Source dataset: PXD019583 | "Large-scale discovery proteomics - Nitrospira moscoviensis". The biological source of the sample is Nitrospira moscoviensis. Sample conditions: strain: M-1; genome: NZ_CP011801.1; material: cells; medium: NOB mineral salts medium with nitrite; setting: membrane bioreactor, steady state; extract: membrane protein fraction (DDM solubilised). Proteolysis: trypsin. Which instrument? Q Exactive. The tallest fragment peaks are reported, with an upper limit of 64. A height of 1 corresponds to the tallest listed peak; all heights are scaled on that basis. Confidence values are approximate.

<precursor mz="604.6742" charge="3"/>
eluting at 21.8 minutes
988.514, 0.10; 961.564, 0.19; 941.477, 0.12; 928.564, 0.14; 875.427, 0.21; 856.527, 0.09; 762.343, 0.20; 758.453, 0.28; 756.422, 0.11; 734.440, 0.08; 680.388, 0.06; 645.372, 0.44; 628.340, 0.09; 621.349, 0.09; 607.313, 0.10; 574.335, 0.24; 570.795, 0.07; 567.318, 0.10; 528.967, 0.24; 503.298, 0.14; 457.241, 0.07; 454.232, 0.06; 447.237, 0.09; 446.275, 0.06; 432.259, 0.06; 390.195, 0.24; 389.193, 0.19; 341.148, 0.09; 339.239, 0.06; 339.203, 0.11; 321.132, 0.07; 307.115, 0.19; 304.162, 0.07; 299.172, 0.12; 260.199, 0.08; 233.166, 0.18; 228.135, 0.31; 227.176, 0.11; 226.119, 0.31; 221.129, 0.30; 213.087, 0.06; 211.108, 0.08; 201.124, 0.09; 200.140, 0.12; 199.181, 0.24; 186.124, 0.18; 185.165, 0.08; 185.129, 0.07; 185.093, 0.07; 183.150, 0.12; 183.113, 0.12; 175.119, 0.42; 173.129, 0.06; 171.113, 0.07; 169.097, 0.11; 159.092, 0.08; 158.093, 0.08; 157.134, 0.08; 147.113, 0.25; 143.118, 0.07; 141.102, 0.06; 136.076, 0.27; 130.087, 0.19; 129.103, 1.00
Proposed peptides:
- LNAAGKEAEGILAAAKER	very high
Modified residues: none
Theoretical neutral mass: 1810.9901 Da
Explained intensity: 30%
Protein: ATP synthase subunit b (atpF, A0A0K2GI75)
Location: 71-88
Organism: Nitrospira moscoviensis
Observed mass: 1811.001 Da
Labelled peaks: 158.093 [y1-NH3], 175.119 [y1], 200.140 [a2], 211.108 [b2-NH3], 228.135 [b2], 299.172 [b3], 304.162 [y2], 432.259 [y3], 503.298 [y4], 528.967 [y16^3], 574.335 [y5], 628.340 [y6-NH3], 645.372 [y6], 758.453 [y7], 928.564 [y9], 941.477 [b10]